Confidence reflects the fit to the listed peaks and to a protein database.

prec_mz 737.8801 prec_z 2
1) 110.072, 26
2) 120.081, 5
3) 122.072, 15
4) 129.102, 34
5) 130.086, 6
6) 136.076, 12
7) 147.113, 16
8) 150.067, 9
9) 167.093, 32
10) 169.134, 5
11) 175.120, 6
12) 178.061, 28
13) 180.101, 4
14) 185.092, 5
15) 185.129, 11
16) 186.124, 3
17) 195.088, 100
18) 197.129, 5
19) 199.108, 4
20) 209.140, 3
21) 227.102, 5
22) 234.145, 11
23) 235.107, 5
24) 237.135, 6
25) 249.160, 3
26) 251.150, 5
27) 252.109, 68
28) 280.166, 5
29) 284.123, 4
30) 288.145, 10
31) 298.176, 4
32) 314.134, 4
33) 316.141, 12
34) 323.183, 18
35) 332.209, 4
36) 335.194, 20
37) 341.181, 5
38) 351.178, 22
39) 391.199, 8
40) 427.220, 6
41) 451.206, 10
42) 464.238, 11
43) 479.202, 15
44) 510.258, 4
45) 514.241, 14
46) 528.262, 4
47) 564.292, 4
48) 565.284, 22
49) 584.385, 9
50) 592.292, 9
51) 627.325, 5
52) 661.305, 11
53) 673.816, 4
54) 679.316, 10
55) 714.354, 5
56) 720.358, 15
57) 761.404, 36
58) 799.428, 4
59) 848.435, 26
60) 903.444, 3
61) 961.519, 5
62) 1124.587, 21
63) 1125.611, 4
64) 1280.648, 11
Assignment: GHGVYLSPVTETSK, probability 99%
Modifications: none
Chemical formula: C65H103N17O22
Precursor mass error: -0.5 ppm
Bonds covered: 11 of 13
Observed mass: 1473.746 Da
Annotated peaks:
1) 110.072, 26 = imm H
2) 120.081, 5 = ?
3) 122.072, 15 = ?
4) 129.102, 34 = y1-H2O
5) 130.086, 6 = y1-NH3
6) 136.076, 12 = imm Y
7) 147.113, 16 = y1
8) 150.067, 9 = ?
9) 167.093, 32 = a2
10) 169.134, 5 = int(PV-CO)
11) 175.120, 6 = ?
12) 178.061, 28 = ?
13) 180.101, 4 = ?
14) 185.092, 5 = int(SP)
15) 185.129, 11 = ?
16) 186.124, 3 = ?
17) 195.088, 100 = b2
18) 197.129, 5 = int(PV)
19) 199.108, 4 = ?
20) 209.140, 3 = ?
21) 227.102, 5 = ?
22) 234.145, 11 = y2
23) 235.107, 5 = ?
24) 237.135, 6 = ?
25) 249.160, 3 = ?
26) 251.150, 5 = ?
27) 252.109, 68 = b3
28) 280.166, 5 = int(LSP-H2O)
29) 284.123, 4 = ?
30) 288.145, 10 = ?
31) 298.176, 4 = int(LSP)
32) 314.134, 4 = ?
33) 316.141, 12 = ?
34) 323.183, 18 = a4
35) 332.209, 4 = ?
36) 335.194, 20 = y3
37) 341.181, 5 = ?
38) 351.178, 22 = b4
39) 391.199, 8 = ?
40) 427.220, 6 = int(PVTE)
41) 451.206, 10 = ?
42) 464.238, 11 = y4
43) 479.202, 15 = ?
44) 510.258, 4 = ?
45) 514.241, 14 = b5
46) 528.262, 4 = ?
47) 564.292, 4 = ?
48) 565.284, 22 = y5
49) 584.385, 9 = ?
50) 592.292, 9 = ?
51) 627.325, 5 = b6
52) 661.305, 11 = ?
53) 673.816, 4 = ?
54) 679.316, 10 = ?
55) 714.354, 5 = b7
56) 720.358, 15 = ?
57) 761.404, 36 = y7
58) 799.428, 4 = ?
59) 848.435, 26 = y8
60) 903.444, 3 = ?
61) 961.519, 5 = y9
62) 1124.587, 21 = y10
63) 1125.611, 4 = ?
64) 1280.648, 11 = ?

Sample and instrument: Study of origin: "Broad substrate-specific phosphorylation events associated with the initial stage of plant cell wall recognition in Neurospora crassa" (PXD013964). Species: Neurospora crassa. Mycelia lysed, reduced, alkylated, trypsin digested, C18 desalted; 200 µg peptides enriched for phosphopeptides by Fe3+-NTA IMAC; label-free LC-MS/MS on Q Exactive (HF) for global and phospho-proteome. Sample conditions: strain: FGSC 2489; genotype: wild type; medium: Vogel's salts, pre-grown on 2% sucrose; treatment: D-galacturonic acid + L-rhamnose; dose: 1 mM each; time: 2 minute. Proteins were proteolysed with trypsin.